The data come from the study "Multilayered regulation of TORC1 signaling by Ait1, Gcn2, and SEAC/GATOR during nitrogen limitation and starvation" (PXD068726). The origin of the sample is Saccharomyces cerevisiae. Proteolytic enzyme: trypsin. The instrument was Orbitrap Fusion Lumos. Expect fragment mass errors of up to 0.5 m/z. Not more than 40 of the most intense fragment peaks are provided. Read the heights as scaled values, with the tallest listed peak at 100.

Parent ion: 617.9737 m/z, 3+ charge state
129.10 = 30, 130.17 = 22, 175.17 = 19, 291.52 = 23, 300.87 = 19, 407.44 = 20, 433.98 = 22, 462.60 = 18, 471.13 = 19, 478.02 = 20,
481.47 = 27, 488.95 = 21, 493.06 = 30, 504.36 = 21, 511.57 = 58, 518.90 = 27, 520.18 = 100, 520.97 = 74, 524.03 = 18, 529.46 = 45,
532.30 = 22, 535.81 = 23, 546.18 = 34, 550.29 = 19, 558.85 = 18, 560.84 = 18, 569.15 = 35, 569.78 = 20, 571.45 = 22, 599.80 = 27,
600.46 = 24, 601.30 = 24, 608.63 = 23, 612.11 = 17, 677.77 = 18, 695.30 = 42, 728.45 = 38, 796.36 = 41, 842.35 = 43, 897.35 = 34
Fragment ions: 129.10 is a1+; 175.17 is y1+; 300.87 is b6++; 433.98 is y4+; 478.02 is b9++; 600.46 is b6+; 612.11 is precursor-H2O+++; 695.30 is y7+; 728.45 is b7+; 796.36 is y8+; 842.35 is b8+; 897.35 is y9+
Rank 1: RGNNSAQNLTTSSSTASR
P(correct): 0.99
Could also be: none close
Calculated monoisotopic mass: 1850.8831 Da
Precursor error: +8.7 ppm
Intensity explained: 30%
Bond coverage: 8 of 17
Precursor neutral mass: 1850.899 Da
Residues the ladder does not order: R1-A6, T15-S17